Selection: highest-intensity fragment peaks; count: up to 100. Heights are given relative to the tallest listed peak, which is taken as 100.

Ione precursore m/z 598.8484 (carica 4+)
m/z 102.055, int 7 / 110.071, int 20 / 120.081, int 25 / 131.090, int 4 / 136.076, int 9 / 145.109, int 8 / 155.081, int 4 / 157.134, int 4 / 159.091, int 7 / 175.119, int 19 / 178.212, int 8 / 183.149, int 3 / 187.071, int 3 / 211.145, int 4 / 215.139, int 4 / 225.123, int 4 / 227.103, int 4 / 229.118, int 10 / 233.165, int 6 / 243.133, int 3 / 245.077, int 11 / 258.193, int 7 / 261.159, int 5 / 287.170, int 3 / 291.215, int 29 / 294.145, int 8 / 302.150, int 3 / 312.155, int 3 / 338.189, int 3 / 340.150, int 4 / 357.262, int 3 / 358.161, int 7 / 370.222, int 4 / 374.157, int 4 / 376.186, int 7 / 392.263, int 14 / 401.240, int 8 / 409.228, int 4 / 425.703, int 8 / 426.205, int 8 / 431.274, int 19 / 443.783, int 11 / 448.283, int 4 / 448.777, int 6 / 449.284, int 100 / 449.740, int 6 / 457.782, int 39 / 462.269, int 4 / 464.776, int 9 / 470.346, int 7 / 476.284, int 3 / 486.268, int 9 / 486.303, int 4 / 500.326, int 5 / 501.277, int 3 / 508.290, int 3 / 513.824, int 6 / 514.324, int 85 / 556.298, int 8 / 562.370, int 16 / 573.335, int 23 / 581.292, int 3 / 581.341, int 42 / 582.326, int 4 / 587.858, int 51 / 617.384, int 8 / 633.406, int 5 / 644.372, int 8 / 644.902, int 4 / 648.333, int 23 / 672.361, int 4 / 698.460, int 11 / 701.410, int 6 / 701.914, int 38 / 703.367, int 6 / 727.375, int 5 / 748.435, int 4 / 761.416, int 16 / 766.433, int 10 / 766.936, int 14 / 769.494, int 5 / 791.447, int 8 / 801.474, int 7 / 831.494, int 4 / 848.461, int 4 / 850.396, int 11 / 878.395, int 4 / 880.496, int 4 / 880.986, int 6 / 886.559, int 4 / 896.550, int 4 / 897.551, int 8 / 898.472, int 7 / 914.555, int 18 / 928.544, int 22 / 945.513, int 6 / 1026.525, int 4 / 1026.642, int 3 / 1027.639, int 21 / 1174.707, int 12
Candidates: {"(+144.10)-EK(+144.10)APSIIFIDELDAIGTK(+144.10)": "99%"}
Elemental formula: C101[13C]9H182N23[15N]3O32; Precursor mass error: +0.8 ppm; Matched intensity: 57%; Taxon: Mus musculus; Measured neutral mass: 2391.364 Da
Interpreted peaks: {"449.284": "y3", "514.324": "b7 2+", "587.858": "b8 2+", "457.782": "b6 2+", "701.914": "b10 2+", "291.215": "y1", "120.081": "Imm-F", "1027.639": "b7", "431.274": "y3-H2O", "914.555": "b6", "562.370": "y4", "392.263": "y2", "766.936": "b11 2+ isotope", "1174.707": "b8", "245.077": "internal-DE", "766.433": "b11 2+", "229.118": "internal-ID", "617.384": "b3", "145.109": "cleaved tag", "401.240": "b5 2+", "102.055": "Imm-E", "376.186": "internal-FID", "801.474": "b5", "358.161": "internal-IDE", "448.777": "b6-H2O 2+", "233.165": "internal-IF-CO", "633.406": "y5", "261.159": "internal-IF", "748.435": "y6", "896.550": "b6-H2O", "880.496": "b13 2+", "886.559": "a6", "340.150": "internal-IDE-H2O", "215.139": "internal-EL-CO", "225.123": "internal-EL-H2O", "187.071": "internal-DA", "243.133": "internal-EL"}

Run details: The analysed material came from Mus musculus. Sample details: material: sperm; itraq mix: Cmtm4 knockout and wild type. The protease used was trypsin. Acquisition instrument: Q Exactive.